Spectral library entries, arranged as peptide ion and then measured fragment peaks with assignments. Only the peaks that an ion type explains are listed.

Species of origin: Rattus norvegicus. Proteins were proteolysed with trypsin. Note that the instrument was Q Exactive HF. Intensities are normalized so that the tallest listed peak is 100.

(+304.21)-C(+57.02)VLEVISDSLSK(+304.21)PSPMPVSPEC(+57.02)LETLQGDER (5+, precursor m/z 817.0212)
157.097 4 PS-28 internal
167.082 6 PS-18 internal
169.134 9 PV-28 internal
175.119 8 y1
185.092 7 PS internal
197.128 5 PV internal
201.106 5 PM-28 internal
227.103 7 PE internal
229.101 5 PM internal
243.134 4 LE internal
284.161 9 PVS internal
304.162 26 y2
305.215 17 tag ion
387.134 6 PEC(+57.02) internal
413.185 5 PSPM internal
465.245 13 b1
476.210 10 y4
502.331 22 SK(+304.21)-18 internal
520.345 11 SK(+304.21) internal
564.313 32 b2
587.243 4 y5-17
604.269 14 y5
677.398 34 b3
717.352 11 y6
806.440 100 b4
877.510 6 a5
905.508 68 b5
929.430 5 y8-18
947.443 19 y8
1018.593 18 b6
1060.527 9 y9
1220.557 10 y10
1446.653 25 y12
1533.684 14 y13
1729.807 12 y15
1940.105 11 b12
Confidence: confident, 99%

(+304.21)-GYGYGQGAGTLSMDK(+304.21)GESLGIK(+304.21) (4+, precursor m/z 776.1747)
136.076 30 immonium Y
186.087 16 GQ internal
243.109 6 GQG internal
305.215 9 tag ion
362.236 5 b1
451.320 57 y1
525.299 13 b2
564.404 18 y2
582.321 41 b3
621.426 62 y3
717.390 17 a4
734.400 7 DK(+304.21)GE internal
734.510 15 y4
745.384 75 b4
766.409 9 SMDK(+304.21) internal
802.406 52 b5
821.542 22 y5
902.469 6 a6
912.455 5 b6-18
930.464 44 b6
970.460 11 b7-17
987.486 100 b7
1007.606 14 y7
1030.526 5 a8
1058.523 32 b8
1115.545 16 b9
1198.581 21 b10-18
1216.592 17 b10
1311.664 6 b11-18
1398.695 6 b12-18
1439.909 22 y8
1554.936 24 y9
1685.975 27 y10
1754.996 5 y11-18
1773.007 68 y11
1886.093 26 y12
1987.141 8 y13
2026.152 10 y14-18
2044.160 30 y14
2115.200 4 y15
2154.213 6 y16-18
2172.220 10 y16
2281.136 4 b17
Confidence: confident, 99%